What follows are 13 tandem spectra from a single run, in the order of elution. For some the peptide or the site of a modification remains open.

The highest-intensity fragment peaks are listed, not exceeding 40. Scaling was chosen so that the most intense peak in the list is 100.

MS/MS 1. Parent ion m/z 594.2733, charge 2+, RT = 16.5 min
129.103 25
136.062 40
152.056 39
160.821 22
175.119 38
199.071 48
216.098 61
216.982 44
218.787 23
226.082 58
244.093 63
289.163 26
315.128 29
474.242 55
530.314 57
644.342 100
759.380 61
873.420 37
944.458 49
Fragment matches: {"y6": 644.342, "b2": 244.093, "a2": 216.098, "y7": 759.380, "b2-18": 226.082, "y4": 474.242, "y9": 944.458, "y1": 175.119, "y8": 873.420, "b3": 315.128, "y2": 289.163}
Shortlist:
1. NEANN[Deamidated]GLANNR	99%
Share of listed intensity explained: 66%
Source protein: Peptidyl-prolyl cis-trans isomerase (ppiB, B4F1M7)

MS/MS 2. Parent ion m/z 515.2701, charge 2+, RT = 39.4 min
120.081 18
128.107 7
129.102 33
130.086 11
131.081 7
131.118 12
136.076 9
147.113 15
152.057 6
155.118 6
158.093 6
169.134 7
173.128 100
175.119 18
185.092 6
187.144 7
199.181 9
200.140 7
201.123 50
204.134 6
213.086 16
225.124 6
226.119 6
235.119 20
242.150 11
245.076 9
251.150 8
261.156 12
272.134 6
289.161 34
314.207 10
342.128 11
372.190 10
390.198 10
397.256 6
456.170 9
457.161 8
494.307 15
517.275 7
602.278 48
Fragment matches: {"y2": 289.161, "y1": 175.119, "b2": 242.150, "y4": 517.275, "y1-17": 158.093, "b2-17": 225.124, "y2-17": 272.134}
Shortlist:
1. LQVGDLN[Deamidated]NR	70%

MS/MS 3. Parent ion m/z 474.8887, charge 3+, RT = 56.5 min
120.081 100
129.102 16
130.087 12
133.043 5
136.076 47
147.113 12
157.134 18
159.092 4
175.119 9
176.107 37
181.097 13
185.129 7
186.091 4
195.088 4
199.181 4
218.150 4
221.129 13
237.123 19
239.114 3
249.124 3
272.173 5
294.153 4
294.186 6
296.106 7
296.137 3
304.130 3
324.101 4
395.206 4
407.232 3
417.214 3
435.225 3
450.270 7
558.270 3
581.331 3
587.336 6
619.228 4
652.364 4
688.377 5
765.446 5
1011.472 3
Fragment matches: {"imm F": 120.081, "imm Y": 136.076, "y1-18": 129.102, "a2": 221.129, "y1-17": 130.087, "y1": 147.113, "y4": 450.270, "internal-YC[Carbamidomethyl]-28": 296.106, "y5": 587.336, "imm C(cam)": 133.043, "y6": 688.377, "internal-HG": 195.088, "internal-THGV": 395.206, "internal-YC[Carbamidomethyl]": 324.101, "y7-18^2": 417.214, "internal-THG": 296.137, "b2": 249.124, "y8": 1011.472, "internal-TH": 239.114}
Shortlist:
1. FTYC[Carbamidomethyl]YTHGVFK	99%
Share of listed intensity explained: 61%
Source protein: Aldehyde ferredoxin oxidoreductase (PMI0069, B4EU06)

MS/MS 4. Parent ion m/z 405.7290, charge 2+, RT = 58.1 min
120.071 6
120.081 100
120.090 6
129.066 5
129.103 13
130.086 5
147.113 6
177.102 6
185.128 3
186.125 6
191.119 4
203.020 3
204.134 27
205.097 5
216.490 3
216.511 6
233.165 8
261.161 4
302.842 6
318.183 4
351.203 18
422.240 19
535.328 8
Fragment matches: {"imm F": 120.081, "y2": 204.134, "y4": 422.240, "y3": 351.203, "y1-18": 129.103, "internal-FI-28": 233.165, "y5": 535.328, "internal-GF-28": 177.102, "y1": 147.113, "y2-18": 186.125, "internal-GF": 205.097, "y1-17": 130.086, "b2": 129.066, "internal-GFI": 318.183, "internal-FI": 261.161, "internal-IA": 185.128}
Shortlist:
1. AGFIAFGK	99%
Share of listed intensity explained: 87%
Source protein: Elongation factor Ts (tsf, B4F2D2)

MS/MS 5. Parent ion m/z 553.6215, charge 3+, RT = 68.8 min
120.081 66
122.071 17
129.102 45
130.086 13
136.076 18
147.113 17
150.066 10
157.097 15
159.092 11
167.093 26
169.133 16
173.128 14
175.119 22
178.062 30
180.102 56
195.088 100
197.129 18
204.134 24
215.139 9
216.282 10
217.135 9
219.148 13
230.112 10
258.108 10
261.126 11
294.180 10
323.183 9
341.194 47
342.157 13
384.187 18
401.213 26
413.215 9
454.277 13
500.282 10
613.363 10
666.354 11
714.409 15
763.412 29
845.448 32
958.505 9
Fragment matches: {"y3": 341.194, "a2": 129.102, "y2": 204.134, "imm Y": 136.076, "y1": 147.113, "b2": 157.097, "y4": 454.277, "y1-17": 130.086, "y8": 958.505, "y3-18": 323.183}
Shortlist:
1. VGVSTQEINNYIHGK	90%
Share of listed intensity explained: 25%
Source protein: Phosphatase (PMI1768, B4EZD6)

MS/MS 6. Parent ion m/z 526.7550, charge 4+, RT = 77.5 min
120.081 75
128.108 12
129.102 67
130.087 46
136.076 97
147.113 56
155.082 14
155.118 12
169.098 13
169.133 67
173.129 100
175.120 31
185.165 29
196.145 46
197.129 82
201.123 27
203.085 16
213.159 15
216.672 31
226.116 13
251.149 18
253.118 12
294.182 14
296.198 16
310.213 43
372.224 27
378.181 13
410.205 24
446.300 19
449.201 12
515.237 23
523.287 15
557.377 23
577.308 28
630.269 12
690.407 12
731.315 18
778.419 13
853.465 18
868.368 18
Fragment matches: {"imm Y": 136.076, "y1-18": 129.102, "y1": 147.113, "y1-17": 130.087, "internal-PVI": 310.213, "y2-17": 201.123, "y4": 515.237, "y6": 731.315, "y7": 868.368, "internal-VPV": 296.198, "b2": 203.085, "y3": 378.181, "y5": 630.269}
Shortlist:
1. MAEYYGVPVILHTDHC[Carbamidomethyl]AK	90%
Share of listed intensity explained: 37%
Source protein: Fructose-bisphosphate aldolase (fbaA, B4EUH9)

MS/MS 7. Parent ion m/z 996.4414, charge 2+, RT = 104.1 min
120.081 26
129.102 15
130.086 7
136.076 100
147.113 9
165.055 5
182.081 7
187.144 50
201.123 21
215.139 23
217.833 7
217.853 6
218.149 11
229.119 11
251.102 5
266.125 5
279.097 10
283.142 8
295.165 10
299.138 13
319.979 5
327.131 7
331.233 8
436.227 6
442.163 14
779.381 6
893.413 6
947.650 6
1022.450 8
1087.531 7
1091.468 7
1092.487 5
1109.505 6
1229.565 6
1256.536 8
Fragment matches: {"imm Y": 136.076, "a2": 187.144, "imm F": 120.081, "b2": 215.139, "internal-DI-28": 201.123, "internal-YYD": 442.163, "internal-YY-28": 299.138, "internal-DI": 229.119, "y2": 295.165, "internal-YD": 279.097, "b9": 1022.450, "y1": 182.081, "b10-18": 1091.468, "internal-YY": 327.131, "b7": 779.381, "b8": 893.413, "b10": 1109.505, "b10-17": 1092.487, "internal-YD-28": 251.102}
Shortlist:
1. TLANQNHNESFYYDIY	90%
Share of listed intensity explained: 74%
Source protein: DNA topoisomerase (traE, B1VJ64)

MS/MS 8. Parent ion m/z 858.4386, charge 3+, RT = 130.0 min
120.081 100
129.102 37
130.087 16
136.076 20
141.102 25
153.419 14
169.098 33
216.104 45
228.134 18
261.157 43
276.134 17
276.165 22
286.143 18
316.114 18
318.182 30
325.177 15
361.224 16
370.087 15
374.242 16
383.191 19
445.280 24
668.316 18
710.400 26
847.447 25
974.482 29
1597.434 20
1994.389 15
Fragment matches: {"imm F": 120.081, "y2": 261.157, "y1-18": 129.102, "internal-AP": 169.098, "b3": 318.182, "y9": 974.482, "b7": 710.400, "internal-AP-28": 141.102, "y4": 445.280, "internal-PAVD": 383.191, "internal-IN[Deamidated]G": 286.143, "internal-LN": 228.134, "internal-DEA": 316.114, "internal-GFA": 276.134, "y3": 374.242, "y1-17": 130.087}
Shortlist:
1. LGFAIAHHIN[Deamidated]GEAPAVDGLDEALNK	90%
Share of listed intensity explained: 68%
Source protein: NADH-quinone oxidoreductase (nuoG, B4EZC5)

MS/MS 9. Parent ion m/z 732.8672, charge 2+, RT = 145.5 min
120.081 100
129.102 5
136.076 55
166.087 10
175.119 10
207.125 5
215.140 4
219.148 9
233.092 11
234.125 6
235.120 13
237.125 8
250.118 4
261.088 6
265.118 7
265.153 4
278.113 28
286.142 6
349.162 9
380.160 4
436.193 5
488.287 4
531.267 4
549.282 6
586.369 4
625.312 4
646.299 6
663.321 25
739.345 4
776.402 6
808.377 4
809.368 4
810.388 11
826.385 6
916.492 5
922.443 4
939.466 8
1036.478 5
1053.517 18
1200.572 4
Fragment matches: {"imm F": 120.081, "imm Y": 136.076, "b2": 278.113, "internal-PHNSLN": 663.321, "b9": 1053.517, "internal-PH": 235.120, "y1": 166.087, "internal-PHN": 349.162, "b8": 939.466, "b7": 826.385, "b2-17": 261.088, "internal-PHNSL": 549.282, "b9-17": 1036.478, "internal-PHNS": 436.193, "internal-PH-28": 207.125, "y2": 265.153, "b6": 739.345, "b8-17": 922.443, "b5": 625.312, "b7-17": 809.368, "b10": 1200.572, "a2": 250.118, "b7-18": 808.377}
Shortlist:
1. YNLPHNSLNFVF	99%
Share of listed intensity explained: 75%
Source protein: Fructose-bisphosphate aldolase (fbaA, B4EUH9)

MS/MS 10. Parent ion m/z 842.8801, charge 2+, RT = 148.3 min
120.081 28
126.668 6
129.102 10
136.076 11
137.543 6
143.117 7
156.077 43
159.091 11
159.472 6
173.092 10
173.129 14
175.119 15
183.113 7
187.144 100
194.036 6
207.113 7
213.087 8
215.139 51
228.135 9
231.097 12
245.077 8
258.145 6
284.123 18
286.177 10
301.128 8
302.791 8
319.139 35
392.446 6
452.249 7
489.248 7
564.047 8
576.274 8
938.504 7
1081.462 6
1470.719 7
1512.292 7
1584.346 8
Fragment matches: {"a2": 187.144, "b2": 215.139, "y1": 156.077, "y2": 319.139, "imm F": 120.081, "internal-TE": 231.097, "imm Y": 136.076, "internal-AT": 173.092, "b3": 286.177, "y2-18": 301.128, "y5": 576.274, "internal-DE": 245.077, "internal-TE-18": 213.087, "y4": 489.248, "internal-SAV": 258.145}
Shortlist:
1. TLATEMADEFSAVYH	85%
Share of listed intensity explained: 65%
Source protein: Aminopeptidase N (pepN, B4EVC1)

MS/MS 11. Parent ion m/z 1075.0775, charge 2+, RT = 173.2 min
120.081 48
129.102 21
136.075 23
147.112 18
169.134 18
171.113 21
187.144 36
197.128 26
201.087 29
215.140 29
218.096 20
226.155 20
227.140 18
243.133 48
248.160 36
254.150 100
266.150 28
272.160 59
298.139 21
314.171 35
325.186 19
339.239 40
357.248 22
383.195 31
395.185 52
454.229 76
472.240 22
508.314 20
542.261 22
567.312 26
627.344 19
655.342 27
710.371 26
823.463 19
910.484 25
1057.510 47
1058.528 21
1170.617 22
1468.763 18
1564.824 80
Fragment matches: {"b3-18": 254.150, "y14": 1564.824, "b3": 272.160, "imm F": 120.081, "y2": 248.160, "internal-IEA": 314.171, "internal-APP": 266.150, "internal-PPAEFL": 655.342, "y6": 710.371, "b6-18": 567.312, "y8": 910.484, "internal-PPAEF": 542.261, "internal-EAP": 298.139, "y1-18": 129.102, "b2": 171.113, "y4": 508.314, "y7": 823.463, "y1": 147.112}
Shortlist:
1. LGTIEAPPAEFLSLSDLFTK	99%
Share of listed intensity explained: 49%
Source protein: Ferritin (ftnA, B4EVN1)

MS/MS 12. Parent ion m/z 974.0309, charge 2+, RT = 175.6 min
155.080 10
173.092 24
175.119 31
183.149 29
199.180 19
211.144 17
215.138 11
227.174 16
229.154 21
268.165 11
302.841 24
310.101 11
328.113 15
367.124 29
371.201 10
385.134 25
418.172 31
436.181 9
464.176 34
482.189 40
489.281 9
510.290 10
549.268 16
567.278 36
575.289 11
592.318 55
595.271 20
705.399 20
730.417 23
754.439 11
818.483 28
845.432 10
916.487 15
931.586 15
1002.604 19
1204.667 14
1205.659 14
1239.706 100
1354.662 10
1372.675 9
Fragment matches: {"y11": 1239.706, "b5": 482.189, "a6": 567.278, "b5-18": 464.176, "y1": 175.119, "b4-18": 367.124, "internal-PL-28": 183.149, "b4": 385.134, "y6": 730.417, "b6": 595.271, "internal-LL-28": 199.180, "internal-PL": 211.144, "internal-LL": 227.174, "b3": 328.113, "y8": 916.487, "b3-18": 310.101, "internal-GPL": 268.165, "internal-GP": 155.080, "internal-PLLAD": 510.290, "y7": 845.432, "y4": 489.281}
Shortlist:
1. [Delta:H(2)C(2)]-EGDGPLLPLLADIQQVSR	85%
Share of listed intensity explained: 59%
Source protein: NAD-dependent malic enzyme (maeA, B4ESY2)

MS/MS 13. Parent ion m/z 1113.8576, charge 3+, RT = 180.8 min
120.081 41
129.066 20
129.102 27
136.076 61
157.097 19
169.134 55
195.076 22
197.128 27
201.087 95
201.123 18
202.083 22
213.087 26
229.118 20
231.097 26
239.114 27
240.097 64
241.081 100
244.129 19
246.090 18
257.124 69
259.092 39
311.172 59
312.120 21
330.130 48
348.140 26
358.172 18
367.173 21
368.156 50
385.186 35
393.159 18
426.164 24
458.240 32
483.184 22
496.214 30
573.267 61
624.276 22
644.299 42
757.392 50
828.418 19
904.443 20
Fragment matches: {"y2-18": 201.087, "internal-AAN": 257.124, "internal-PVNFD": 573.267, "imm Y": 136.076, "internal-PVN": 311.172, "b7": 757.392, "y3-18": 330.130, "internal-PVNFDA": 644.299, "imm F": 120.081, "internal-QQQ": 385.186, "internal-PVNF": 458.240, "y3": 348.140, "b8": 828.418, "internal-SGV": 244.129, "internal-NSGV": 358.172, "internal-FMN": 393.159}
Shortlist:
1. LAPVNFDALFMNYLQQQQQQDAANSGVEEA	60%

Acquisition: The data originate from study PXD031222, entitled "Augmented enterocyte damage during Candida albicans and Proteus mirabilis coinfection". The study's record names Candida albicans and Proteus mirabilis HI4320. Cleaved with trypsin. Spectrometer: Q Exactive HF.